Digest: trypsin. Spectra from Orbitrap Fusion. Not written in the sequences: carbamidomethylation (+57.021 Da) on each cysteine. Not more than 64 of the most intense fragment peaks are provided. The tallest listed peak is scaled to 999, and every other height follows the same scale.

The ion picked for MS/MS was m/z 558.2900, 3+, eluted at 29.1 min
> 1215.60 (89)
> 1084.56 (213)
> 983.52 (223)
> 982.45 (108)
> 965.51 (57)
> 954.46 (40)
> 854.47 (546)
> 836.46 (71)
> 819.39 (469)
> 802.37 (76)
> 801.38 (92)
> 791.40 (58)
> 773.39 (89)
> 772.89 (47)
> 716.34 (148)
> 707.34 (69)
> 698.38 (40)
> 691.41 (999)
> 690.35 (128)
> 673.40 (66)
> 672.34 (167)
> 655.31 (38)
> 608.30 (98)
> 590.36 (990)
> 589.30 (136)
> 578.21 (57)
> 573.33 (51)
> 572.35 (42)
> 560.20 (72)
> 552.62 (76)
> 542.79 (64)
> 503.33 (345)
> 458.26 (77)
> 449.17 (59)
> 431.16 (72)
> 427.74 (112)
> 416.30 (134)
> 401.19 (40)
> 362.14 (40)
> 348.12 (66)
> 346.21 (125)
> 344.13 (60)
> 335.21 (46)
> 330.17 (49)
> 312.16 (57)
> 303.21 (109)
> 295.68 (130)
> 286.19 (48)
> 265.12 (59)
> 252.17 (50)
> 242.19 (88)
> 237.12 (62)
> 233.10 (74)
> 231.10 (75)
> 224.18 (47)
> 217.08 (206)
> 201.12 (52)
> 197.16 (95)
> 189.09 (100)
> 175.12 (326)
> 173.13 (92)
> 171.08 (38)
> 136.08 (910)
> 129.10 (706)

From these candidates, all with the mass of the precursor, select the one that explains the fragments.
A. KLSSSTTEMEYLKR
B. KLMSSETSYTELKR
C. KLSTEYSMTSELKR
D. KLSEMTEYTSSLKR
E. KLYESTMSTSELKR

D; KLSEMTEYTSSLKR. Matched b and y fragment ions: 6 for A, 6 for B, 6 for C, 24 for D and 6 for E.

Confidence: 99%
Peak labels: 175.12 y1; 303.21 y2; 416.30 y3; 503.33 y4; 252.17 y4²⁺; 590.36 y5; 295.68 y5²⁺; 691.41 y6; 346.21 y6²⁺; 854.47 y7; 427.74 y7²⁺; 983.52 y8; 1084.56 y9; 542.79 y9²⁺; 1215.60 y10; 608.30 y10²⁺; 716.34 y12²⁺; 772.89 y13²⁺; 242.19 b2; 458.26 b4; 589.30 b5; 690.35 b6; 819.39 b7; 982.45 b8; 286.19 y2-NH3; 572.35 y5-H2O; 573.33 y5-NH3; 673.40 y6-H2O; 836.46 y7-H2O; 707.34 y12-H2O²⁺; 224.18 b2-H2O; 672.34 b6-H2O; 801.38 b7-H2O; 401.19 b7-H2O²⁺; 791.40 a7; 954.46 a8; 552.62 precursor-NH3³⁺; 171.08 TS-H2O internal; 173.13 LS-CO internal; 189.09 TS internal; 201.12 LS internal; 217.08 SE internal; 231.10 TE internal; 233.10 MT internal; 237.12 YT-CO internal; 265.12 YT internal; 312.16 LSE-H2O internal; 330.17 LSE internal; 344.13 EMT-H2O internal; 348.12 SEM internal; 362.14 EMT internal; 449.17 SEMT internal; 136.08 immonium Y